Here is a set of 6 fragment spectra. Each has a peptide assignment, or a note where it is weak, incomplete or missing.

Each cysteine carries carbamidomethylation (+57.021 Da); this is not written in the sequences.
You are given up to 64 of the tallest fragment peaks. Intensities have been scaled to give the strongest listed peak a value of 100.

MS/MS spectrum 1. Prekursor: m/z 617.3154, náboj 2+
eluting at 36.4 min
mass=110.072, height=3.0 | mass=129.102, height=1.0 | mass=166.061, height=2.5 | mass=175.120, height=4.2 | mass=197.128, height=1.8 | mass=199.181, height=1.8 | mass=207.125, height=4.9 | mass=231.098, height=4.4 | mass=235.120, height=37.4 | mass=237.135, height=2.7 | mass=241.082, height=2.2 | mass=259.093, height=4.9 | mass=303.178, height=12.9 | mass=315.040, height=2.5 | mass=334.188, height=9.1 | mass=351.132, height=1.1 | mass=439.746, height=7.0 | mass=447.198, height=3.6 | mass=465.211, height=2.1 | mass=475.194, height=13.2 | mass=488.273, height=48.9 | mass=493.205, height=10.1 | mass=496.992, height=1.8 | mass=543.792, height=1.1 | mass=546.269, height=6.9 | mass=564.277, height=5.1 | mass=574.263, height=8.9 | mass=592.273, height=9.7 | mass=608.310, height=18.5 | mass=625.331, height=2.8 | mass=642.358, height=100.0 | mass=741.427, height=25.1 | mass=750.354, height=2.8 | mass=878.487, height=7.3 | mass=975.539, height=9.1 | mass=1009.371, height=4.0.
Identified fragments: 175.120 [y(1) +R], 303.178 [y(2) +Q], 642.358 [y(5) +PLE], 741.427 [y(6) +V], 878.487 [y(7) +H], 439.746 [y(7)++], 975.539 [y(8) +P], 488.273 [y(8)++], 259.093 [b(2) +EE], 493.205 [b(4) +PH], 592.273 [b(5) +V], 625.331 [y(5)-NH3], 543.792 [y(9)-H2O++], 241.082 [b(2)-H2O], 475.194 [b(4)-H2O], 574.263 [b(5)-H2O], 231.098 [a(2)], 465.211 [a(4)], 564.277 [a(5)], 608.310 [p-H2O++], 197.128 [internal VP], 207.125 [internal PH-CO], 235.120 [internal PH], 237.135 [internal HV], 334.188 [internal PHV], 110.072 [imm H]
Best match: EEPHVPLEQR - near certain, 99%
Protein: 5'(3')-deoxyribonucleotidase, cytosolic type (NT5C, Q8TCD5)

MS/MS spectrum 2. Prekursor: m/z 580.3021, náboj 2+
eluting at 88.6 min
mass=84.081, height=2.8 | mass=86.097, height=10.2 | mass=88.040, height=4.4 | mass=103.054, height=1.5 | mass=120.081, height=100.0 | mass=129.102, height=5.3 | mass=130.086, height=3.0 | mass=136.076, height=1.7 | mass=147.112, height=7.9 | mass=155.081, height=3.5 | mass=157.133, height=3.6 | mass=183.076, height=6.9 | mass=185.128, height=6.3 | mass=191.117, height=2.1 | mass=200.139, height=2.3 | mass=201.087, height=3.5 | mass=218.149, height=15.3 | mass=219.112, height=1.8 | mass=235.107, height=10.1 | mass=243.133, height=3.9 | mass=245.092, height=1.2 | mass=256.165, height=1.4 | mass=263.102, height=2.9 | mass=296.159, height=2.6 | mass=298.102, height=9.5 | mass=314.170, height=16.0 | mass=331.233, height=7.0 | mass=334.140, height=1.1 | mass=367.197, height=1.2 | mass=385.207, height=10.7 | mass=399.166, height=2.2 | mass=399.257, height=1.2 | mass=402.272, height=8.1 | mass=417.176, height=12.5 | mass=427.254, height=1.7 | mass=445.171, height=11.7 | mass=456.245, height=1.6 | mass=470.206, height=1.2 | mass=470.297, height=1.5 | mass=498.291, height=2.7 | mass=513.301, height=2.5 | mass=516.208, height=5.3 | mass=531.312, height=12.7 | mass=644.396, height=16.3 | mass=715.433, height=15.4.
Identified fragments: 147.112 [y(1) +K], 218.149 [y(2) +A], 331.233 [y(3) +L], 402.272 [y(4) +A], 531.312 [y(5) +E], 644.396 [y(6) +L], 715.433 [y(7) +A], 183.076 [b(2) +[Gln->pyro-Glu]-QA], 298.102 [b(3) +D], 445.171 [b(4) +F], 516.208 [b(5) +A], 129.102 [y(1)-H2O], 130.086 [y(1)-NH3], 200.139 [y(2)-H2O], 513.301 [y(5)-H2O], 155.081 [a(2)], 417.176 [a(4)], 157.133 [internal AL-CO], 185.128 [internal AL], 191.117 [internal FA-CO], 201.087 [internal EA], 219.112 [internal FA], 235.107 [internal DF-CO], 243.133 [internal LE], 256.165 [internal ALA], 263.102 [internal DF], 296.159 [internal ALE-H2O], 314.170 [internal ALE], 334.140 [internal ADF], 385.207 [internal ALEA], 427.254 [internal LEAL], 84.081 [imm K-NH3], 86.097 [imm L/I], 88.040 [imm D], 120.081 [imm F]
Best match: [Gln->pyro-Glu]-QADFALEALAK - toss-up, 50%; alternatively [Gln->pyro-Glu]-QADFAIEALAK - toss-up, 50%

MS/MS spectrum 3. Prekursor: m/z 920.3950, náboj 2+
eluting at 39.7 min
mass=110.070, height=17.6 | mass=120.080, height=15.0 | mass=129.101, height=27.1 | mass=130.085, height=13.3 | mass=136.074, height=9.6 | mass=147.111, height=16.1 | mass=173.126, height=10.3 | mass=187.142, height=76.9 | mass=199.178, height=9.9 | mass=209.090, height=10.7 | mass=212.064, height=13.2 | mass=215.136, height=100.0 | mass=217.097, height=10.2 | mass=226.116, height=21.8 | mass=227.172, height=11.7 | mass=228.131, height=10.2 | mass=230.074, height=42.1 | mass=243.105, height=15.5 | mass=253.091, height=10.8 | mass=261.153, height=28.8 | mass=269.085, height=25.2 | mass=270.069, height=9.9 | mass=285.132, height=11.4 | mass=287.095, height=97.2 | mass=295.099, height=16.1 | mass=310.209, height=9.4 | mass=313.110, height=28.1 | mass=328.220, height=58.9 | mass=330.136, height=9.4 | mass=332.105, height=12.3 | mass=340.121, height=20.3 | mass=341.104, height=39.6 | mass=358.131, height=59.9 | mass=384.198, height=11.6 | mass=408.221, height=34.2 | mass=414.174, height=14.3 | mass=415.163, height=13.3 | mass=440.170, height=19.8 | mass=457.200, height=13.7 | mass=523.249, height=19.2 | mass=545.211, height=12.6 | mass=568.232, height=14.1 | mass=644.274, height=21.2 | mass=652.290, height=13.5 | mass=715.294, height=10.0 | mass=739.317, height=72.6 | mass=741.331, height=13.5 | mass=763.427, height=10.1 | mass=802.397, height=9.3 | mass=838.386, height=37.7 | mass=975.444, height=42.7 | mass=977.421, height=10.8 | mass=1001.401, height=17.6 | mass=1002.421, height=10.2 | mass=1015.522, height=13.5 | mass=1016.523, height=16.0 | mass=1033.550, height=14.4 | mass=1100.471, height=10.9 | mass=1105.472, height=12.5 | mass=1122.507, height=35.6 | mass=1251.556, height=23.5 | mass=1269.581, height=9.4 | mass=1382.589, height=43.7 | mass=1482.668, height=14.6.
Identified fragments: 147.111 [y(1) +K], 261.153 [y(2) +N], 408.221 [y(3) +F], 523.249 [y(4) +D], 652.290 [y(5) +E], 739.317 [y(6) +S], 838.386 [y(7) +V], 975.444 [y(8) +H], 1122.507 [y(9) +F], 1251.556 [y(10) +E], 1382.589 [y(11) +M], 741.331 [y(12)++ +V], 230.074 [b(2) +DN], 287.095 [b(3) +G], 358.131 [b(4) +A], 457.200 [b(5) +V], 1001.401 [b(9)], 1100.471 [b(10) +V], 129.101 [y(1)-H2O], 130.085 [y(1)-NH3], 1105.472 [y(9)-NH3], 212.064 [b(2)-H2O], 269.085 [b(3)-H2O], 270.069 [b(3)-NH3], 340.121 [b(4)-H2O], 341.104 [b(4)-NH3], 440.170 [b(5)-NH3], 330.136 [a(4)], 228.131 [internal GAV], 243.105 [internal NGA], 285.132 [internal FH], 332.105 [internal SED], 384.198 [internal FHV], 414.174 [internal EFH], 545.211 [internal MEFH], 110.070 [imm H], 120.080 [imm F]
Best match: DNGAVMEFHVSEDFNK via the M+1 peak - very likely, 90%
Protein: WD repeat and FYVE domain-containing protein 1 (WDFY1, Q8IWB7)

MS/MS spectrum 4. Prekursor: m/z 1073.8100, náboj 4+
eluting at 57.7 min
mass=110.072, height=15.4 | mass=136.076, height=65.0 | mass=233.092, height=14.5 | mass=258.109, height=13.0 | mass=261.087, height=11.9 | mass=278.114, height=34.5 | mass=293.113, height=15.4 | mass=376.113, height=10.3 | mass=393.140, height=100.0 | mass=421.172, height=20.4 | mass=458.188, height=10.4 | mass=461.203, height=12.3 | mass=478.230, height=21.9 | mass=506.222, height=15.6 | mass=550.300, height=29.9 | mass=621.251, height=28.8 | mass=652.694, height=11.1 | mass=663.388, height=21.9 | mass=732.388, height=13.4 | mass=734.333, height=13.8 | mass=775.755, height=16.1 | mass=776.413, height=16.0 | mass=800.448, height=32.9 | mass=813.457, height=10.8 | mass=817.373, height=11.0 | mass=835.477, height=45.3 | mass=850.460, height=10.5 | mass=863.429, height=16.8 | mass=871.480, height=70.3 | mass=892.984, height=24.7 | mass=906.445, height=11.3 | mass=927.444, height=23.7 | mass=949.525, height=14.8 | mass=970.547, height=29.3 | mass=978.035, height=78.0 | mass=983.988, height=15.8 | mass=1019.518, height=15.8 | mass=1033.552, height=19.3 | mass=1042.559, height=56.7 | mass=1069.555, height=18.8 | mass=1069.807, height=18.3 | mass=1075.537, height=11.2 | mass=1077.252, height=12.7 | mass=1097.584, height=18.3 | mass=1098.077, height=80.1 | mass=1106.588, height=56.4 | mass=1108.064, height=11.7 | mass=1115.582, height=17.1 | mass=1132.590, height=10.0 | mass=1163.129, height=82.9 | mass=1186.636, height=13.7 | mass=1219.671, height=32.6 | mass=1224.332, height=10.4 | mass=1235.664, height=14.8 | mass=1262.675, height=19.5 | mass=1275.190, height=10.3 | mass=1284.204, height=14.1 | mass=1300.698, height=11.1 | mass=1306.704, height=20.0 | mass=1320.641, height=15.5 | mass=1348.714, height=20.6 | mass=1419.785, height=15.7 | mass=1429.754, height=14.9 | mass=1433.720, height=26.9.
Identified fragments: 550.300 [y(4)], 663.388 [y(5) +L], 800.448 [y(6) +H], 871.480 [y(7) +A], 970.547 [y(8) +V], 1235.664 [y(10) +QH], 1306.704 [y(11) +A], 1419.785 [y(12) +L], 835.477 [y(14)++ +HL], 892.984 [y(15)++ +D], 949.525 [y(16)++ +I], 978.035 [y(17)++ +G], 1042.559 [y(18)++ +E], 1106.588 [y(19)++ +Q], 1163.129 [y(20)++ +L], 775.755 [y(20)+++], 1219.671 [y(21)++ +L], 813.457 [y(21)+++], 1429.754 [y(24)++ +YEQ], 1186.636 [y(30)+++], 1224.332 [y(31)+++ +L], 1262.675 [y(32)+++ +D], 278.114 [b(2) +YN], 393.140 [b(3) +D], 506.222 [b(4) +I], 621.251 [b(5) +D], 734.333 [b(6) +L], 1320.641 [b(11)], 1433.720 [b(12) +I], 927.444 [b(15)++ +YEQ], 983.988 [b(16)++ +L], 1019.518 [b(26)+++], 1033.552 [y(18)-H2O++], 1097.584 [y(19)-H2O++], 1098.077 [y(19)-NH3++], 1275.190 [y(22)-NH3++], 261.087 [b(2)-NH3], 376.113 [b(3)-NH3], 817.373 [b(7)-H2O], 478.230 [a(4)], 258.109 [internal EQ], 293.113 [internal YE], 421.172 [internal YEQ], 458.188 [internal NDID], 110.072 [imm H], 136.076 [imm Y]
Best match: YNDIDLTIDKEIYEQLLQEGIDHLLAQHVAHLFIRD via the M+1 peak - very likely, 90%
Protein: Glutamate--cysteine ligase catalytic subunit (GCLC, P48506)

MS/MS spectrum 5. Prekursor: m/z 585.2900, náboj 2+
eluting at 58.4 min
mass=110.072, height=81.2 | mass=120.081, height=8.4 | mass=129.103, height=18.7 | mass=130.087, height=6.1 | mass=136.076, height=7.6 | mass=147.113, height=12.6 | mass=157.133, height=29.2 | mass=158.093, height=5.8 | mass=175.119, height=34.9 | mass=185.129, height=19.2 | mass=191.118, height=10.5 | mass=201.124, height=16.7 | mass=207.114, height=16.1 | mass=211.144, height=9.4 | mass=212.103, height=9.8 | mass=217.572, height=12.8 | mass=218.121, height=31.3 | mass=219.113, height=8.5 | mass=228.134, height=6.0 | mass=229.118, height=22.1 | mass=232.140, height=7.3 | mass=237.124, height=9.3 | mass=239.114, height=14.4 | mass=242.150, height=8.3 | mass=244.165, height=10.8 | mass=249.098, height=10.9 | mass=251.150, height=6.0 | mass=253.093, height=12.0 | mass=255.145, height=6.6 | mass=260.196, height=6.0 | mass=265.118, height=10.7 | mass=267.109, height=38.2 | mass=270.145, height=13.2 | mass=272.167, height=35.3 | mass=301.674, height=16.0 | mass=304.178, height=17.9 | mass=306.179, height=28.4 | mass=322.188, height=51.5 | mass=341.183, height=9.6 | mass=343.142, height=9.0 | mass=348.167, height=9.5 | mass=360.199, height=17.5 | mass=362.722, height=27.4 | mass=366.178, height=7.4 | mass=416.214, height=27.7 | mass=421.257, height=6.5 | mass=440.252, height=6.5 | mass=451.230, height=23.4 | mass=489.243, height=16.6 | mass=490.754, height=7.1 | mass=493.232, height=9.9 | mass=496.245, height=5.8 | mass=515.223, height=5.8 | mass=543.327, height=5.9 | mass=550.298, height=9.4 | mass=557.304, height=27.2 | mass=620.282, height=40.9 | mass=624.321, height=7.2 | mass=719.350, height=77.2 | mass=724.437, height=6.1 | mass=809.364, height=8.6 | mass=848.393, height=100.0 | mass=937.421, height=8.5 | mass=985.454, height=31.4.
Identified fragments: 175.119 [y(1) +R], 232.140 [y(2) +G], 360.199 [y(3) +Q], 489.243 [y(4) +E], 620.282 [y(5) +M], 719.350 [y(6) +V], 848.393 [y(7) +E], 985.454 [y(8) +H], 493.232 [y(8)++], 185.129 [b(2) +AI], 322.188 [b(3) +H], 451.230 [b(4) +E], 550.298 [b(5) +V], 158.093 [y(1)-NH3], 304.178 [b(3)-H2O], 157.133 [a(2)], 201.124 [internal EV-CO], 229.118 [internal EV], 239.114 [internal HE-CO], 249.098 [internal HE-H2O], 251.150 [internal IH], 267.109 [internal HE], 348.167 [internal HEV-H2O], 366.178 [internal HEV], 110.072 [imm H]
Best match: AIHEVMEQGR - near certain, 99%
Protein: DNA replication licensing factor MCM3 (MCM3, P25205)

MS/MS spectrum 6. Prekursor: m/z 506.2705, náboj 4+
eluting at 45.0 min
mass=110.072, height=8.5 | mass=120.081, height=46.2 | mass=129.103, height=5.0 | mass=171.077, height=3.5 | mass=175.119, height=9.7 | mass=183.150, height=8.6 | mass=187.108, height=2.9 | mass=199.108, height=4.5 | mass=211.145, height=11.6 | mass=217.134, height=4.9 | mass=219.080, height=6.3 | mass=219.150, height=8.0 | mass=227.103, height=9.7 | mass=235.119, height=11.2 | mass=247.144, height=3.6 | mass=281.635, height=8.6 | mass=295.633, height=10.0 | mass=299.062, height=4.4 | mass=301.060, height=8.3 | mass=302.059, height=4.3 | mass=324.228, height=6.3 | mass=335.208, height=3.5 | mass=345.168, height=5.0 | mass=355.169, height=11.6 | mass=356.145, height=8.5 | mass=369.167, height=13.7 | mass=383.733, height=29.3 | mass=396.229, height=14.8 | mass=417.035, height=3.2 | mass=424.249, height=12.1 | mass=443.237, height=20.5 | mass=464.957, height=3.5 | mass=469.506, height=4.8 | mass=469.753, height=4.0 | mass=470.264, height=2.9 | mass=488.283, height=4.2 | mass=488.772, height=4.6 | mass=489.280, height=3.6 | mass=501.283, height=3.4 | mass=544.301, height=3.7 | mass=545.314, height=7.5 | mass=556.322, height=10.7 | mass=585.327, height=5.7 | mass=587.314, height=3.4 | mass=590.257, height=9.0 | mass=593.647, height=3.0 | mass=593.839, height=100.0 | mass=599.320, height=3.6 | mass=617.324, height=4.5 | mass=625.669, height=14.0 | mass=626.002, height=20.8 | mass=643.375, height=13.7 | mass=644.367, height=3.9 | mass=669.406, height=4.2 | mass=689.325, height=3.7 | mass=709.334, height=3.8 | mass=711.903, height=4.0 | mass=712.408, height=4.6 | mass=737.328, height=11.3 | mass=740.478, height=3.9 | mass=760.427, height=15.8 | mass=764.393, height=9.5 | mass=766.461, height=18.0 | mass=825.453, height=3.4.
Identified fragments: 424.249 [y(7)++], 488.772 [y(8)++ +E], 545.314 [y(9)++ +L], 593.839 [y(10)++ +P], 396.229 [y(10)+++], 643.375 [y(11)++ +V], 711.903 [y(12)++ +H], 760.427 [y(13)++ +P], 625.669 [y(16)+++ +PEE], 469.506 [y(16)++++], 737.328 [b(6)], 369.167 [b(6)++], 585.327 [y(10)-NH3++], 217.134 [a(2)], 709.334 [a(6)], 183.150 [internal PL-CO], 199.108 [internal PE-CO], 211.145 [internal PL], 227.103 [internal PE], 235.119 [internal PH], 356.145 [internal PEE], 590.257 [internal PEEPH], 689.325 [internal PEEPHV], 110.072 [imm H], 120.081 [imm F], 469.753 [y(16)++++ iso1], 626.002 [y(16)+++ iso1], 712.408 [y(12)++ iso1]
Best match: FPEEPHVPLEQRRGFLA - near certain, 99%
Protein: 5'(3')-deoxyribonucleotidase, cytosolic type (NT5C, Q8TCD5)

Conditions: The origin of the sample is Homo sapiens. Fragmentation method: HCD.